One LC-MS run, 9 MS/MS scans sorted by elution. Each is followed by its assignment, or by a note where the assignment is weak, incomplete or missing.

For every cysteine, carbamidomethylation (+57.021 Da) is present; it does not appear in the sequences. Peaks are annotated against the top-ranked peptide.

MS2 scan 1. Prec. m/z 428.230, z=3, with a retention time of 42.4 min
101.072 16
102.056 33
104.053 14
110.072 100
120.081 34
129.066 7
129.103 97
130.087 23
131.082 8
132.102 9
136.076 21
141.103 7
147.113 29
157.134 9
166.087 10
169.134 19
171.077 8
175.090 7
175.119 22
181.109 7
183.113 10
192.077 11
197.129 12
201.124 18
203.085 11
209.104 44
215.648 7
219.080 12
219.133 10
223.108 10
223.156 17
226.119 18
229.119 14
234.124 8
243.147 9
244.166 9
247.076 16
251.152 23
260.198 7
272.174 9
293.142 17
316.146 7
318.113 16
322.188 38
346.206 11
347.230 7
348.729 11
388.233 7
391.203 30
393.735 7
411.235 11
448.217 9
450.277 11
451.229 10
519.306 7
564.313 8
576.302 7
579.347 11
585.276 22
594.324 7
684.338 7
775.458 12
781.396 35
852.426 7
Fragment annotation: Imm-E (102.056) | Imm-H (110.072) | y1 (132.102) | a2 (157.134) | y2-H2O (201.124) | y2 (219.133) | b3 (322.188) | y3 (347.230) | b5 (564.313)
Rank 1: IAHLEEENKSL
Assignment confidence: 70%

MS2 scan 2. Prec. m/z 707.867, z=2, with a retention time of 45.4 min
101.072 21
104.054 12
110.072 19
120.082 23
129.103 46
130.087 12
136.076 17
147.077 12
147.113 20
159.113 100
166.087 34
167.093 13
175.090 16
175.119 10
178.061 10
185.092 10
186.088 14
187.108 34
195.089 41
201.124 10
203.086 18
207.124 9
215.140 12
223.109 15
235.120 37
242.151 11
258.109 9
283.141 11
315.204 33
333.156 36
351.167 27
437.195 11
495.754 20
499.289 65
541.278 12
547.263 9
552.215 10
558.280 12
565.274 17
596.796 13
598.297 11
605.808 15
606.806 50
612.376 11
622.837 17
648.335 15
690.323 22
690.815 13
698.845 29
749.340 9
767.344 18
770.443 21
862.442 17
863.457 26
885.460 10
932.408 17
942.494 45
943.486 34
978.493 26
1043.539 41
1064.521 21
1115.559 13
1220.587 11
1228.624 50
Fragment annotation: y1-H2O (129.103) | y1-NH3 (130.087) | y1 (147.113) | a2 (159.113) | int. GGA (186.088) | b2 (187.108) | y2-NH3 (201.124) | b4-H2O (283.141) | y3 (315.204) | y5 (499.289) | y14-H2O^2+ (605.808) | y6 (612.376) | y8 (770.443) | y10 (942.494) | y11 (1043.539) | y14 (1228.624)
Rank 1: SVGGATGDGTLPSPAK
Assignment confidence: 99%
Explained intensity: 38%
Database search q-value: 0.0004

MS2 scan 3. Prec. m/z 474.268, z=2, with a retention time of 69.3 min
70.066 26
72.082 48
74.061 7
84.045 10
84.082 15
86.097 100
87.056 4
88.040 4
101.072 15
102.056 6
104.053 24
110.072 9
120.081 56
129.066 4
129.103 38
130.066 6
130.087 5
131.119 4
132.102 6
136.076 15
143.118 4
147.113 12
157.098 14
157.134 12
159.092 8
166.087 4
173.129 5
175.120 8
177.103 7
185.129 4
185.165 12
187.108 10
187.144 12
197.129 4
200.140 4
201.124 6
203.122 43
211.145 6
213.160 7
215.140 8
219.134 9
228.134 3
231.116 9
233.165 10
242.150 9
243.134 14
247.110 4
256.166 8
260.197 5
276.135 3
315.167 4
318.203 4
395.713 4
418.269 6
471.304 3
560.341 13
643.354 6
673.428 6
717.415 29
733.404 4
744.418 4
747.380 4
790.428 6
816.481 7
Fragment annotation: Imm-V (72.082) | Imm-T (74.061) | Imm-E-H2O (84.045) | Imm-K-NH3 (84.082) | Imm-L/I (86.097) | Imm-E (102.056) | Imm-M (104.053) | y1-H2O (129.103) | y1-NH3 (130.087) | y1 (147.113) | y4-NH3^2+ (201.124) | a2 (203.122) | b2 (231.116) | y2 (260.197) | y4 (418.269) | y7 (717.415) | y8 (816.481)
Rank 1: MVGLETGLK
Assignment confidence: 70%

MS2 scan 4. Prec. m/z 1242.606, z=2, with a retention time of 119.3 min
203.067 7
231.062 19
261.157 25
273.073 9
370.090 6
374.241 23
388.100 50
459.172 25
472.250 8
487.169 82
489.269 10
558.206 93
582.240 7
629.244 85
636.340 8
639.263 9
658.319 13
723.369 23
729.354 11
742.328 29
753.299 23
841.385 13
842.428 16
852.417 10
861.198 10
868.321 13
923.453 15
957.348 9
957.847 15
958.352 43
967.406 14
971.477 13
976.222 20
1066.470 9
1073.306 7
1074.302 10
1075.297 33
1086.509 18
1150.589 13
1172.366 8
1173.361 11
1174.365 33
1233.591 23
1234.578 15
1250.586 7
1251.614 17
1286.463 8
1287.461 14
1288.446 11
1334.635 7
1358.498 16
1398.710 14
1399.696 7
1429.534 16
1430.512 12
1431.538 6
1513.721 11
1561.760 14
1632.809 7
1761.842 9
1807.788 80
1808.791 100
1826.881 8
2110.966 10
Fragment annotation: y2 (261.157) | y3 (374.241) | b5 (472.250) | y4 (489.269) | y5 (636.340) | b7 (658.319) | y6 (723.369) | b8 (729.354) | b9 (842.428) | y7 (852.417) | y8 (923.453) | b10 (971.477) | b11 (1086.509) | y11 (1150.589) | b12 (1233.591) | y12-NH3 (1234.578) | y12 (1251.614) | b13 (1334.635) | y13 (1398.710) | y14 (1513.721) | b16 (1561.760) | b17 (1632.809) | b18 (1761.842) | y17 (1826.881) | b21 (2110.966)
Rank 1: KGGQTGEALEDFTGGLAESFDLNK
Assignment confidence: 99%
Explained intensity: 26%
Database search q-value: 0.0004

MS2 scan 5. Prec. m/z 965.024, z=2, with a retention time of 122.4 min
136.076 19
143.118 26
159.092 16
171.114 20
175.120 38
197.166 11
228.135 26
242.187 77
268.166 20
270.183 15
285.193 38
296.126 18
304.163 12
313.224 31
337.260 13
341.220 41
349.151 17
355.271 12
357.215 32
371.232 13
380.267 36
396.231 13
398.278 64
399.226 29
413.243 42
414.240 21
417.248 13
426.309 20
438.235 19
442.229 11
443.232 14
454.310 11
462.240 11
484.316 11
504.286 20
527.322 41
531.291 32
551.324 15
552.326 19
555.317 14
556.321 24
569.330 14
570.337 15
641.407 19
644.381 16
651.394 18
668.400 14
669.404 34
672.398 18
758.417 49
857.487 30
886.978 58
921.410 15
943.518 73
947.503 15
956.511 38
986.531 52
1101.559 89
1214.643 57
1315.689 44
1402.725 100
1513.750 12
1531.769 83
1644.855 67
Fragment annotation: y1 (175.120) | int. NL (228.135) | int. KL (242.187) | b2-NH3 (268.166) | b2 (285.193) | y2 (304.163) | int. LNL (341.220) | int. KLE (371.232) | b3-H2O (380.267) | b3 (398.278) | y3 (417.248) | b4 (527.322) | y4 (531.291) | y5 (644.381) | y6 (758.417) | y7 (857.487) | y15^2+ (886.978) | b8 (943.518) | precursor-NH3^2+ (956.511) | y8 (986.531) | y9 (1101.559) | y10 (1214.643) | y11 (1315.689) | y12 (1402.725) | y13-H2O (1513.750) | y13 (1531.769) | y14 (1644.855)
Rank 1: (+43.01)-LKLESTLDEVNLNLER
Assignment confidence: 90%
Explained intensity: 64%
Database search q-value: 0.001

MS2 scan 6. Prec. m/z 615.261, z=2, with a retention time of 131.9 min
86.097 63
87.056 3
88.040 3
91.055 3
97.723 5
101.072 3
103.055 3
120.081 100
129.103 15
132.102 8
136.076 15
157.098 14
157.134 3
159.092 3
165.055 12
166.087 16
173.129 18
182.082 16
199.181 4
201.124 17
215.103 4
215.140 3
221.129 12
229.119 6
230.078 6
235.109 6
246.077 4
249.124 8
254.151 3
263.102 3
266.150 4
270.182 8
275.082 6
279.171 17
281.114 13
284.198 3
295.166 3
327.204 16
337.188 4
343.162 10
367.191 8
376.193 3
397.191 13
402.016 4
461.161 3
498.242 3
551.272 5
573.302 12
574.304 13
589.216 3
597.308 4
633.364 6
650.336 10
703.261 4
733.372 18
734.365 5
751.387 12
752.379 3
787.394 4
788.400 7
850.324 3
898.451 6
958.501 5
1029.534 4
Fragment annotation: a1 (87.056) | Imm-D (88.040) | Imm-Q (101.072) | Imm-F (120.081) | Imm-W (159.092) | y1 (166.087) | y2-H2O (263.102) | b2 (275.082) | y2 (281.114) | b3 (461.161) | b4 (589.216) | b5 (703.261) | b6 (850.324)
Rank 1: NCWQNFVDF
Assignment confidence: 90%
Explained intensity: 26%
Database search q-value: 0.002

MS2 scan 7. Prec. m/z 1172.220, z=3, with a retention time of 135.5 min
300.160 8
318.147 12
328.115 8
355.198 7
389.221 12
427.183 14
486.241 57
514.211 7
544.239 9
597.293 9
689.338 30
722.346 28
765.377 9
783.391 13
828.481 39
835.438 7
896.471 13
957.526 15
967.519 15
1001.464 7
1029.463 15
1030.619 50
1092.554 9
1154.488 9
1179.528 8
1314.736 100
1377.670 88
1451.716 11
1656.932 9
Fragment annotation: b3 (389.221) | y15^2+ (689.338) | b5 (722.346) | y9 (835.438) | y12 (1092.554) | y15 (1377.670)
Rank 1: LFQWM(+15.99)GPMGSDCGIVN(+0.98)VNIPTSGAEIGGAFGGEK at M+1
Assignment confidence: 20%
Alternative assignments: LFQWM(+15.99)GPMGSDCGIVNVN(+0.98)IPTSGAEIGGAFGGEK at M+1 (20%); LFQWMGPM(+15.99)GSDCGIVNVNIPTSGAEIGGAFGGEK at M+2 (5%); LFQWM(+15.99)GPMGSDCGIVNVNIPTSGAEIGGAFGGEK at M+2 (5%)

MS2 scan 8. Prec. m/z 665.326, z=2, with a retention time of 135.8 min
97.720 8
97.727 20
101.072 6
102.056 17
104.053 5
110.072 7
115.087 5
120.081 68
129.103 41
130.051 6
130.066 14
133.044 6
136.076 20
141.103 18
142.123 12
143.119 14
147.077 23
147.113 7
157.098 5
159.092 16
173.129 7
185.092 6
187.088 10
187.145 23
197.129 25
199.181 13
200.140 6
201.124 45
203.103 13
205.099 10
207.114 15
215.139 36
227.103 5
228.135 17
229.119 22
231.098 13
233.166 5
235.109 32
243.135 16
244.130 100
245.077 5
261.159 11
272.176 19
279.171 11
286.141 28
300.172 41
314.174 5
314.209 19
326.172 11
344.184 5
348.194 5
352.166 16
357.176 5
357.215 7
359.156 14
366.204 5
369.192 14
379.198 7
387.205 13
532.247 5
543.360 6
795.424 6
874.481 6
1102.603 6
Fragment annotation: Imm-Q (101.072) | Imm-E (102.056) | y1-NH3 (130.051) | y1 (147.077) | Imm-W (159.092) | a2 (201.124) | y2-NH3 (227.103) | int. GVA (228.135) | b2 (229.119) | y2 (244.130) | b3 (286.141) | y3 (359.156)
Rank 1: DLGVASELWDPQ
Assignment confidence: 55%

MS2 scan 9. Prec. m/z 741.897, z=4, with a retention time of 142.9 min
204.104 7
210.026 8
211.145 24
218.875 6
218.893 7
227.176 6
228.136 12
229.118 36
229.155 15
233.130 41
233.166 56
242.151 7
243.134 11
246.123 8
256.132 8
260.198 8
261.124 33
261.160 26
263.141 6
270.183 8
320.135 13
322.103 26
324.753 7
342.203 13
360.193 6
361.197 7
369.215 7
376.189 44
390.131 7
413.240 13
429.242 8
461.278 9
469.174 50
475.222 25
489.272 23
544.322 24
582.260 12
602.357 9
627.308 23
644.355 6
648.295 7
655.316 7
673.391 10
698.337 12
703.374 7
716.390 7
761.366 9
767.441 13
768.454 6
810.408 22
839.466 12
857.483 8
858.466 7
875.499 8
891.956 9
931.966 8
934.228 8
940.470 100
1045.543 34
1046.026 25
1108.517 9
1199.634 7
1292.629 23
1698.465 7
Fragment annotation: int. PI (211.145) | int. LL (227.176) | int. N(+0.98)L (229.118) | int. PY-CO (233.130) | a2 (233.166) | y2 (260.198) | int. PY (261.124) | b2 (261.160) | int. YV (263.141) | int. N(+0.98)LL (342.203) | int. PYV (360.193) | b3 (376.189) | int. N(+0.98)LLA (413.240) | a4 (461.278) | int. PYVD (475.222) | b4 (489.272) | y4 (544.322) | b5 (602.357) | y16^3+ (627.308) | b6 (673.391) | y14^2+ (810.408) | b8-H2O (857.483) | b8-NH3 (858.466) | b8 (875.499) | y16-NH3^2+ (931.966) | y16^2+ (940.470) | y18^2+ (1045.543) | y11 (1292.629)
Rank 1: LFN(+0.98)LLATTPIPYVDIGKDEFGDFHLK
Assignment confidence: 90%
Explained intensity: 63%
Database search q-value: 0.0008

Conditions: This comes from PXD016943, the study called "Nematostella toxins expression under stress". The material is from Nematostella vectensis. Proteins were proteolysed with trypsin. Acquisition details: instrument Q Exactive, fragmentation HCD.